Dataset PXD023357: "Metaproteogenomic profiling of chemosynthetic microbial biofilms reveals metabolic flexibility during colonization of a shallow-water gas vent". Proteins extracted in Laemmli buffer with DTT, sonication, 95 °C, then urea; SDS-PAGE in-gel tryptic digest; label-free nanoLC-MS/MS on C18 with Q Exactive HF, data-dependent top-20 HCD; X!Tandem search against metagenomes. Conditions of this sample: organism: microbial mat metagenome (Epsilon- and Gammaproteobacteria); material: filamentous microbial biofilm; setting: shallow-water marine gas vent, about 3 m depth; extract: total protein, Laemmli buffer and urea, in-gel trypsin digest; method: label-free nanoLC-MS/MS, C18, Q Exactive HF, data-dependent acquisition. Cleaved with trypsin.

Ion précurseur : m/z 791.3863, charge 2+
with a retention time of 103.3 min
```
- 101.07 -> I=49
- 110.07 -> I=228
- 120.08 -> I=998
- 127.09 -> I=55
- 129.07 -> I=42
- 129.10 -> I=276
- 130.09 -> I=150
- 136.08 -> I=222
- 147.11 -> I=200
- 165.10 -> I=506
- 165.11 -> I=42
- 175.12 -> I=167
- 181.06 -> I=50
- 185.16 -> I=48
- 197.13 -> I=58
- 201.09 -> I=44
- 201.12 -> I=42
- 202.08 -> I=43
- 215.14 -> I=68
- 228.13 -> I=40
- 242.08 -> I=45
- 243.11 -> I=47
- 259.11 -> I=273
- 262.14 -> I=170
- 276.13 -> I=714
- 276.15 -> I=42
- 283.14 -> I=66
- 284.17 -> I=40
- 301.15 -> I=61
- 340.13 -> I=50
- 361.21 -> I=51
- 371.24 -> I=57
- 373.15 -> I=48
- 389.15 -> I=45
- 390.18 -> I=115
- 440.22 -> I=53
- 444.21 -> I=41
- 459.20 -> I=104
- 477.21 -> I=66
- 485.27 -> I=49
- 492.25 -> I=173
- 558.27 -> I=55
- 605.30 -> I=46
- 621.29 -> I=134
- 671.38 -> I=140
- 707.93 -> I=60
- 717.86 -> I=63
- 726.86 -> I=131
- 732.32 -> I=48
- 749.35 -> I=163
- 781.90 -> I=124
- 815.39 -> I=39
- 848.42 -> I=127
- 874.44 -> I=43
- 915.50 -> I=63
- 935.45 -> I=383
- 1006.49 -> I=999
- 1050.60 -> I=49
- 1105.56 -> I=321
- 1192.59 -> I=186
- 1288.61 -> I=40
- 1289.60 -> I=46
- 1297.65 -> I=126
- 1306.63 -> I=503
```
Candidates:
- FQNSVASVQEMVDK (confidence 0.99)
Modified residues: none
Calculated mass: 1580.7505 Da
Share of listed intensity explained: 71%
Cleavages seen: 12 of 13
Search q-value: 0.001
What each peak is:
immonium Q: 101.07
immonium F: 120.08
y1-H2O: 129.10
y1-NH3: 130.09
y1: 147.11
internal-NS: 202.08
internal-VQ: 228.13
internal-QN: 243.11
b2-NH3: 259.11
y2: 262.14
b2: 276.13
internal-NSV-H2O: 283.14
internal-NSV: 301.15
y3: 361.21
b3-NH3: 373.15
internal-QEM: 389.15
b3: 390.18
internal-SVQE: 444.21
b4-H2O: 459.20
b4: 477.21
y4: 492.25
b5-H2O: 558.27
y5: 621.29
y6-NH3: 732.32
y6: 749.35
y7: 848.42
y8: 935.45
y9: 1006.49
y10: 1105.56
y11: 1192.59
y12-H2O: 1288.61
y12-NH3: 1289.60
y12: 1306.63